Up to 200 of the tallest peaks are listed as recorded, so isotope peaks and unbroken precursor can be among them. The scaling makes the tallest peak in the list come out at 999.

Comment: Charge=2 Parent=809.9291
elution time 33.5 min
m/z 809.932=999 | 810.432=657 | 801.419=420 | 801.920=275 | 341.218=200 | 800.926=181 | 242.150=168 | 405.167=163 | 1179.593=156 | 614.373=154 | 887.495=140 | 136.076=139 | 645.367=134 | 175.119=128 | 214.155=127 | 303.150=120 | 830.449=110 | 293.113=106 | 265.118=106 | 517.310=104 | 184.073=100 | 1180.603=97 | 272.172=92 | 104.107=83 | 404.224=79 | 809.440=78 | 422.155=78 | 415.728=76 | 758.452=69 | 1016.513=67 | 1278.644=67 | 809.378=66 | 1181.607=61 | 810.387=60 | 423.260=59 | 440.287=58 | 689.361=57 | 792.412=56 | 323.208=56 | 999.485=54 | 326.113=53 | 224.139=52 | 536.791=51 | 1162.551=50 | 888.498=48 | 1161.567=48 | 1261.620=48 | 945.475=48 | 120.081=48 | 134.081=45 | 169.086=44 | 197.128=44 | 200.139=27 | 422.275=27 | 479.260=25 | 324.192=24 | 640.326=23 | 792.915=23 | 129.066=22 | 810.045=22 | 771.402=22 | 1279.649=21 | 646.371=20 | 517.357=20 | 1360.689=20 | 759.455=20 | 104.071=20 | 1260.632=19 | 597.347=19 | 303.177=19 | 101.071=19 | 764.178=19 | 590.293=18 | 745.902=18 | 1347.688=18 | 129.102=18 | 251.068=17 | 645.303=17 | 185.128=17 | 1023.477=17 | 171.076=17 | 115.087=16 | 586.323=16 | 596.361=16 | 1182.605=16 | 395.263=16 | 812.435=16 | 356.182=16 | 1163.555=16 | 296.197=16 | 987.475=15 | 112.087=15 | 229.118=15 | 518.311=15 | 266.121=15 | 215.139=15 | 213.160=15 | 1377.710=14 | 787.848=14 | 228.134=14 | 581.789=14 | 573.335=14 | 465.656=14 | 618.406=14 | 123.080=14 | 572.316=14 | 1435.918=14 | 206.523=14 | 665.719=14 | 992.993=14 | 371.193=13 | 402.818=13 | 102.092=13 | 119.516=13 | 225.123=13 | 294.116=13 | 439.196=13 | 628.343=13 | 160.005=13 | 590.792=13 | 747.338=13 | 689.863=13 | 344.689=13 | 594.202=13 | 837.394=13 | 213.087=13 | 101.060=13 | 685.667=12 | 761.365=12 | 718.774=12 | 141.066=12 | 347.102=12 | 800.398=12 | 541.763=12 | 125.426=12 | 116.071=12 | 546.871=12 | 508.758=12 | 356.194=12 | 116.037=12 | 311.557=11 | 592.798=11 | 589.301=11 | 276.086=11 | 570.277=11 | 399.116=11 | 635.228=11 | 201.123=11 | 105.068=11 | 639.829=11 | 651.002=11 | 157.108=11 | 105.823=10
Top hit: QLVVYADTDSVRPR (0.99)
Chemical formula: C70H115N21O23 | Calculated monoisotopic mass: 1617.8475 Da | Explained intensity: 59% | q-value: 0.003 | Order not shown by the fragments: T8-D9, S10-R12
Matched peaks:
- precursor(2+), 809.932
- precursor(2+) isotope, 810.432
- precursor-17(2+), 801.419
- precursor-17(2+) isotope, 801.920
- b3, 341.218
- precursor-18(2+), 800.926
- b2, 242.150
- y5, 614.373
- immonium Y, 136.076
- y1, 175.119
- a2, 214.155
- y7, 830.449
- y2, 272.172
- y7(2+), 415.728
- y9, 1016.513
- y11, 1278.644
- b4-17, 423.260
- b4, 440.287
- y12(2+), 689.361
- b3-18, 323.208
- y9-17, 999.485
- b2-18, 224.139
- y10-17, 1162.551
- y10-18, 1161.567
- y11-17, 1261.620
- y8, 945.475
- b4-18, 422.275
- b3-17, 324.192
- b7-18, 771.402
- y11 isotope, 1279.649
- y12-17, 1360.689
- y11-18, 1260.632
- y5-17, 597.347
- a1, 101.071
- y10(2+), 590.293
- y13(2+), 745.902
- b12, 1347.688
- b5-17, 586.323
- y5-18, 596.361
- y7-18, 812.435
- y10-17 isotope, 1163.555
- b9-18, 987.475
- immonium R-17, 112.087
- internal-LV, 213.160
- y12, 1377.710
- b2-17, 225.123
- y10(2+) isotope, 590.792
- y12(2+) isotope, 689.863
- y9(2+), 508.758
- y11(2+), 639.829
- y1-18, 157.108

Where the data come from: Sample conditions: material: paint reconstruction (mock-up). The proteins had been digested by trypsin. The peptide ions were fragmented by HCD.